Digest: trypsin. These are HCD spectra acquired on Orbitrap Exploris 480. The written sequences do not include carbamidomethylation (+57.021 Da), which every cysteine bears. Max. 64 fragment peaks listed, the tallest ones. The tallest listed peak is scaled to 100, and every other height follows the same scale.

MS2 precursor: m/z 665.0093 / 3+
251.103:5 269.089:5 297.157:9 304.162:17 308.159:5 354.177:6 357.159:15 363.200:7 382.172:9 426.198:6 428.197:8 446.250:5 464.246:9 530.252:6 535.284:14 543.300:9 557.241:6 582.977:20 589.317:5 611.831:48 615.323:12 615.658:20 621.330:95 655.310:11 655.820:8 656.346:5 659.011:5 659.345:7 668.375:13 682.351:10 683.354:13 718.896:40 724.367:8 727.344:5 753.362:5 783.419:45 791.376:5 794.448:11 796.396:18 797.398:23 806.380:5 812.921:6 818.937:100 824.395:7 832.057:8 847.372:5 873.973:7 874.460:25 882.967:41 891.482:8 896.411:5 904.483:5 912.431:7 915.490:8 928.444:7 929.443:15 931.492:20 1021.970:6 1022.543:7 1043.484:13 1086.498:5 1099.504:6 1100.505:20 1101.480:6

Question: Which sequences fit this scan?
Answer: MPQAETLPQITPRPEER
Posterior probability: 0.99
Also possible: none close

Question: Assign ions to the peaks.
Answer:
m/z 297.157: internal PQA
m/z 304.162: y(2)
m/z 357.159: b(3)
m/z 426.198: internal PQAE
m/z 428.197: b(4)
m/z 530.252: y(4)
m/z 557.241: b(5)
m/z 611.831: y(10)++
m/z 621.330: y(16)+++
m/z 659.011: precursor-H2O+++
m/z 659.345: precursor-H2O+++ iso1
m/z 668.375: y(11)++
m/z 718.896: y(12)++
m/z 753.362: b(7)-H2O
m/z 818.937: y(14)++
m/z 874.460: y(15)-NH3++
m/z 882.967: y(15)++
m/z 931.492: y(16)++